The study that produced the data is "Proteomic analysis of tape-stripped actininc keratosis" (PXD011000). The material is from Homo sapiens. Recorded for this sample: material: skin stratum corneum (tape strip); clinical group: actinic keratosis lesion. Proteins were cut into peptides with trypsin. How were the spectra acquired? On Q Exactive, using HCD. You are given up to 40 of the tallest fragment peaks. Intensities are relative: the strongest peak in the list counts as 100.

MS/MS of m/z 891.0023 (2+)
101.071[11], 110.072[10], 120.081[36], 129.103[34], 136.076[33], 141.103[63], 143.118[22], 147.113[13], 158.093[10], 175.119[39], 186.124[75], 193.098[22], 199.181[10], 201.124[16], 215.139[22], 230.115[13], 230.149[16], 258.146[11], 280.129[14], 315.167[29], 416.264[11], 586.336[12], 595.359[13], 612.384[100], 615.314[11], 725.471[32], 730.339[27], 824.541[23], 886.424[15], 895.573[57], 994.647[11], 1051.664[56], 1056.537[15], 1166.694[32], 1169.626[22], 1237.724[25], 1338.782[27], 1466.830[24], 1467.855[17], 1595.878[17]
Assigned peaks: 175.119 -> y1; 416.264 -> y3; 612.384 -> y5; 725.471 -> y6; 824.541 -> y7; 895.573 -> y8; 994.647 -> y9; 1051.664 -> y10; 1166.694 -> y11; 1237.724 -> y12; 1338.782 -> y13; 1466.830 -> y14; 1595.878 -> y15; 186.124 -> b1; 315.167 -> b2; 615.314 -> b5; 730.339 -> b6; 886.424 -> b8; 1056.537 -> b10; 1169.626 -> b11; 158.093 -> y1-17; 595.359 -> y5-17; 230.115 -> int QT; 101.071 -> immonium Q
Shortlist:
  (cam)-KEQTADGVAVIPVLQR (confidence 0.85)
Chemical formula: C77H133N23O25
Monoisotopic mass: 1779.9843 Da
Mass error: +3.2 ppm
Bonds covered: 13 of 15
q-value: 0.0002
Protein match: ADP-sugar pyrophosphatase (NUDT5, Q9UKK9)
Location: 55-70
Order not fixed by the main ion series: P12-V13, L14-Q15